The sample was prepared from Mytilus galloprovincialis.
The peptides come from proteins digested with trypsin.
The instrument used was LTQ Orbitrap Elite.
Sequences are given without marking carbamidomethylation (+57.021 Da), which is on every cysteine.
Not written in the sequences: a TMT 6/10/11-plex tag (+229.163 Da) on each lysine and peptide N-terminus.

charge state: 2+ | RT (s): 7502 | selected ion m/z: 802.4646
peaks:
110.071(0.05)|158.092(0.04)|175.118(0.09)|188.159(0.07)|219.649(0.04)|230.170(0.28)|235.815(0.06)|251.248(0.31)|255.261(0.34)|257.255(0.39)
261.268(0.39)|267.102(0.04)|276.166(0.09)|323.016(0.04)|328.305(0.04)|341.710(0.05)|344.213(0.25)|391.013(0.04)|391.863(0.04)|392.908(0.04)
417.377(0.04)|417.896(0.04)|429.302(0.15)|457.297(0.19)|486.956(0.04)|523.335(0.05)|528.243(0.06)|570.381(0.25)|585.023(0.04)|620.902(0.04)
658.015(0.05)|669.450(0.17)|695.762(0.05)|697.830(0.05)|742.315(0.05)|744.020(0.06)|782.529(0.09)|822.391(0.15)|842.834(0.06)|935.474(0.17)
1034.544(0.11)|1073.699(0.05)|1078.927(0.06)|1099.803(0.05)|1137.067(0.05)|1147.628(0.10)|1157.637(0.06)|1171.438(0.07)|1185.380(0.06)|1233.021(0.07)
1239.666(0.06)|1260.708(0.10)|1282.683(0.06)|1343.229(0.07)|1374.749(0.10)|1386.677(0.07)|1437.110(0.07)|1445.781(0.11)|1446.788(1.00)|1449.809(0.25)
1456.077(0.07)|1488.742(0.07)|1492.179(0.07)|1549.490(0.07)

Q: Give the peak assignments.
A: {"y1": 175.118, "y2": 276.166, "y8": 822.391, "y9": 935.474, "y10": 1034.544, "y11": 1147.628, "y12": 1260.708, "b1": 344.213, "b2": 457.297, "b3": 570.381, "b4": 669.450, "b5": 782.529, "y1-NH3": 158.092, "a2": 429.302, "cleaved tag": 230.170}

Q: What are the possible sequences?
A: NLLVIGTTGTETR, 0.99

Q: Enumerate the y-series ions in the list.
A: y1, y2, y8, y9, y10, y11 and y12.